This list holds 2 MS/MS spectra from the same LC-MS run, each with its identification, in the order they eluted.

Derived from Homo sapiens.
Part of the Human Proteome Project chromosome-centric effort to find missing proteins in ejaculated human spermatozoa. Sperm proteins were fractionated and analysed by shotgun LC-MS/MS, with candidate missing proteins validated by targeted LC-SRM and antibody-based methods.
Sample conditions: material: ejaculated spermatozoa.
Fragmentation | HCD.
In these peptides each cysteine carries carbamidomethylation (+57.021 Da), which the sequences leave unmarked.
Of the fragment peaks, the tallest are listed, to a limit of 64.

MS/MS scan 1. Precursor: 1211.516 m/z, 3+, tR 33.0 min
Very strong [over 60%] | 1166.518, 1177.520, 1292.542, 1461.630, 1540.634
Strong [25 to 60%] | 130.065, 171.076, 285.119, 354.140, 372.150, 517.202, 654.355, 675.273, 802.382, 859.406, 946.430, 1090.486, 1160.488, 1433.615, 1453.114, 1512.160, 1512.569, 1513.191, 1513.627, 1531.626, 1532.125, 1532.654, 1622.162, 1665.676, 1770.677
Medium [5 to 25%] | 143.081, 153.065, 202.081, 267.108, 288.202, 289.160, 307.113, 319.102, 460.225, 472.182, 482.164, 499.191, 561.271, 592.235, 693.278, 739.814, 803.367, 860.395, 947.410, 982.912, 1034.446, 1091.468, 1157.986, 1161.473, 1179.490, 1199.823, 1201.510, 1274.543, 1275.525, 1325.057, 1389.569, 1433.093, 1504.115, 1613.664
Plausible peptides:
#1 GGSTSYGTGSETESPRNPSSAGSWN(deam)SGSSGPGSTGNRN - 0.99
Peak assignments:
- b3, 202.081
- b4-H2O, 285.119
- y2, 289.160
- b5-H2O, 372.150
- y4, 460.225
- y5, 561.271
- b7-H2O, 592.235
- b8-H2O, 693.278
- y15^2, 739.814
- y8, 802.382
- y9, 859.406
- y10, 946.430
- y21^2, 982.912
- b22^2, 1034.446
- y12, 1090.486
- y24-NH3^2, 1157.986
- y13-NH3, 1160.488
- y24^2, 1166.518
- y13, 1177.520
- y25-NH3^2, 1201.510
- y26^2, 1274.543
- y14-NH3, 1275.525
- y14, 1292.542
- y27^2, 1325.057
- y29^2, 1433.093
- y30-NH3^2, 1453.114
- y30^2, 1461.630
- y31^2, 1512.160
- y32-NH3^2, 1532.125
- y32^2, 1540.634
- y33-NH3^2, 1613.664
- y33^2, 1622.162

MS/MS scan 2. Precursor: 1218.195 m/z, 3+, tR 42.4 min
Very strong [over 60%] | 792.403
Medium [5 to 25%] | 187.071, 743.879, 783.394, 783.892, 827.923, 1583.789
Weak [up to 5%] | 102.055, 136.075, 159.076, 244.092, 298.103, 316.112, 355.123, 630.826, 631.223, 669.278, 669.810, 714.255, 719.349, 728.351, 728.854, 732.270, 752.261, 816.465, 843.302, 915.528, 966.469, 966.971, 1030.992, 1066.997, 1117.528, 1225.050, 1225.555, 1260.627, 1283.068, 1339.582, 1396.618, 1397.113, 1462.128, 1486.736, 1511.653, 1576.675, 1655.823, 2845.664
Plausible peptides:
#1 GEGEEETENNDSETAENYAPPETEDVSNRNVVK - 0.90
Peak assignments:
- imm E, 102.055
- imm Y, 136.075
- a2, 159.076
- b2, 187.071
- b3, 244.092
- int EGE-H2O, 298.103
- int EGE, 316.112
- b4-H2O, 355.123
- y11^2, 630.826
- b6, 631.223
- b7-H2O, 714.255
- b7, 732.270
- y13^2, 743.879
- y14-H2O^2, 783.394
- y14-NH3^2, 783.892
- y14^2, 792.403
- y7, 816.465
- y15^2, 827.923
- b8-H2O, 843.302
- y8, 915.528
- y17^2, 966.469
- y18^2, 1030.992
- y22^2, 1225.050
- y11, 1260.627
- y24^2, 1339.582
- y25^2, 1396.618
- y25^2 M+1, 1397.113
- y13, 1486.736
- y27^2, 1511.653
- y14, 1583.789